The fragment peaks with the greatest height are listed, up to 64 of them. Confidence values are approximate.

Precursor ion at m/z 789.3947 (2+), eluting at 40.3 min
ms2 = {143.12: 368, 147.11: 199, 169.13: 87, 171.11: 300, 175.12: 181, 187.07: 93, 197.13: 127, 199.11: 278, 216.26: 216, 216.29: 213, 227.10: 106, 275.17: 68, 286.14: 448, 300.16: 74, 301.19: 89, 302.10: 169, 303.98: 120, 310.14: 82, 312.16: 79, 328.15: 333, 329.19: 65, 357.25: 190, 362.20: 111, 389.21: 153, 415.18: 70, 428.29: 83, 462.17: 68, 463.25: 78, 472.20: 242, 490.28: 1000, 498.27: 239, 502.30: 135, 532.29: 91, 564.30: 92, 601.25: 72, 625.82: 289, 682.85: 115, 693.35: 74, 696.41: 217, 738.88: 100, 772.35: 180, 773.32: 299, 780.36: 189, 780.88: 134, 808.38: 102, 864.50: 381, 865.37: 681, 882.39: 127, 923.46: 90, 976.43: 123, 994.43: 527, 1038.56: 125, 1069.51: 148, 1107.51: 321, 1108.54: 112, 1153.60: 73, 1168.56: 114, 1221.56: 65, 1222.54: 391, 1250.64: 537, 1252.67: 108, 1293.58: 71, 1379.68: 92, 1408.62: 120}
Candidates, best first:
#1 TPEPDSSPAPQNPLK, probability 99%
Chemical formula: C68H108N18O25; Theoretical neutral mass: 1576.7733 Da; Error: +1.0 ppm; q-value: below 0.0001; Observed mass: 1576.775 Da; Order not fixed by the main ion series: P8-A9, P10-Q11, P13-L14
Labelled peaks: 147.11 [y1], 171.11 [a2], 199.11 [b2], 300.16 [a3], 310.14 [b3-18], 328.15 [b3], 357.25 [y3], 625.82 [y12^2], 696.41 [y6], 738.88 [y14^2], 780.88 [prec-17^2], 864.50 [y8], 882.39 [b9], 1038.56 [y10], 1107.51 [b11], 1153.60 [y11], 1221.56 [b12], 1250.64 [y12], 1379.68 [y13]
Looks chimeric with: GIDADLEGDETTSQK (2+), giving 275.17 [y2], 286.14 [b3], 362.20 [y3], 463.25 [y4], 564.30 [y5], 693.35 [y6], 994.43 [y9], 1222.54 [y11], 1293.58 [y12], 1408.62 [y13]

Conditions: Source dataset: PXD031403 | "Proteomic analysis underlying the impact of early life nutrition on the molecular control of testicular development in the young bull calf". Sample origin: Bos taurus. The sample: material: testes parenchyma. Proteolysis was carried out with trypsin. The peptide ions were fragmented by HCD; the mass spectrometer was Q Exactive.